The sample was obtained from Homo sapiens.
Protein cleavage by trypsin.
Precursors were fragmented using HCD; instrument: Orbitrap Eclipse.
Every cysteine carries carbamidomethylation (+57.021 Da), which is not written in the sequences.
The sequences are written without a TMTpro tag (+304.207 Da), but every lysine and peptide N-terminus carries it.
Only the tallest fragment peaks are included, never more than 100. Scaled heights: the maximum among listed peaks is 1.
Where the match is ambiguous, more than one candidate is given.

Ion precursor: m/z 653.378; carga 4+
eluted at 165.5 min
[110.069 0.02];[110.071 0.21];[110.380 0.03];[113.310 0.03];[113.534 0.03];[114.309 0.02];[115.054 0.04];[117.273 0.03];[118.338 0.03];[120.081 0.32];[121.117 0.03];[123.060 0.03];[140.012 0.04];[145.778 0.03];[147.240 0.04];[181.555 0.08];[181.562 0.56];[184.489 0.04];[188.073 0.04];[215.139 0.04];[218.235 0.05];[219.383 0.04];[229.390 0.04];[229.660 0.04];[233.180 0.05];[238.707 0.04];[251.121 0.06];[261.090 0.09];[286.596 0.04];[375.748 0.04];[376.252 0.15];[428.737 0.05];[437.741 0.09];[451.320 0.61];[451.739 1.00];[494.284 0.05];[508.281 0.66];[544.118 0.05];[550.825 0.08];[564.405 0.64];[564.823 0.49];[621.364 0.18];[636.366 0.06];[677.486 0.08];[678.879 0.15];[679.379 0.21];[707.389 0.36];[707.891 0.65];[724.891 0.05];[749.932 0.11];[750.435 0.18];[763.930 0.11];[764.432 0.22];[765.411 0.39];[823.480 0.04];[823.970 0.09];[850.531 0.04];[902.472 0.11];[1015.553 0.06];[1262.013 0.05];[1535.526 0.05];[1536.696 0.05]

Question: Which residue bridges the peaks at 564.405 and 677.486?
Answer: Measured gap 113.081 versus residue mass 113.084: a match to leucine or isoleucine (L/I).

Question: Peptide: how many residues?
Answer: 17 residues.

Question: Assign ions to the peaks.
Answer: 451.320 = y(1) | 564.405 = y(2) | 677.486 = y(3) | 376.252 = b(1) | 636.366 = b(3) | 765.411 = b(4) | 902.472 = b(5) | 451.739 = b(5)^2+ | 1015.553 = b(6) | 508.281 = b(6)^2+ | 564.823 = b(7)^2+ | 621.364 = b(8)^2+ | 678.879 = b(9)^2+ | 707.389 = b(10)^2+ | 763.930 = b(11)^2+ | 261.090 = int ME | 110.071 = imm H | 120.081 = imm F | 679.379 = b(9)^2+ isotope

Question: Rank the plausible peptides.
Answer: APYEHLIIDGLFMEILK [99%]

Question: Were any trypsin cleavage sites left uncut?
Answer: None were missed.

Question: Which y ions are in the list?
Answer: y1, y2 and y3.

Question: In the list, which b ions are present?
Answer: b1, b3, b4, b5, b6, b7, b8, b9, b10 and b11.

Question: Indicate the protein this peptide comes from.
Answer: E3 SUMO-protein ligase PIAS1 (PIAS1, O75925), residues 381 to 397.